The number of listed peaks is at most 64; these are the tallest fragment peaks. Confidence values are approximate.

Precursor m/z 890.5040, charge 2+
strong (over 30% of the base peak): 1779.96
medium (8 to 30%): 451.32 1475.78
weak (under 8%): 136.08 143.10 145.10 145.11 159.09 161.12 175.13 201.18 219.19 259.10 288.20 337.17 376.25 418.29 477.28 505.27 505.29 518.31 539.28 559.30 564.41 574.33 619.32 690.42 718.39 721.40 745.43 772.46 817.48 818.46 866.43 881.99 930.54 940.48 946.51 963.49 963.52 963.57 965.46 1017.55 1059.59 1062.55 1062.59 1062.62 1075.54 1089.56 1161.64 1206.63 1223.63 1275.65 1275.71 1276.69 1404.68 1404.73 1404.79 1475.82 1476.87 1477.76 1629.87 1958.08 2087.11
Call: [iTRAQ8plex]-AENVVLEFGGSVVR
Confidence: very likely, 90%
Mods: an iTRAQ 8-plex tag on the N-terminus
Mass error: +5.7 ppm
Bond coverage: 6 of 13
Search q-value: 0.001
Order taken from the database: N3-V4, L6-E7, G9-R14
Peak assignments:
  376.25 b1
  505.29 b2
  574.33 y6
  721.40 y7
  817.48 b5
  881.99 p-NH3^2+
  946.51 y9-NH3
  963.52 y9
  1059.59 b7
  1062.59 y10
  1275.71 y12
  1404.73 y13

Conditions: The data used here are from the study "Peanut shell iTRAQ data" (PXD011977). The sample derives from Arachis hypogaea. Conditions of this sample: run type: fraction series; material: shell; extract: high-pH reversed-phase peptide fraction; itraq channels: mixed treatment conditions. The sample was digested using trypsin. Acquisition instrument: TripleTOF 5600.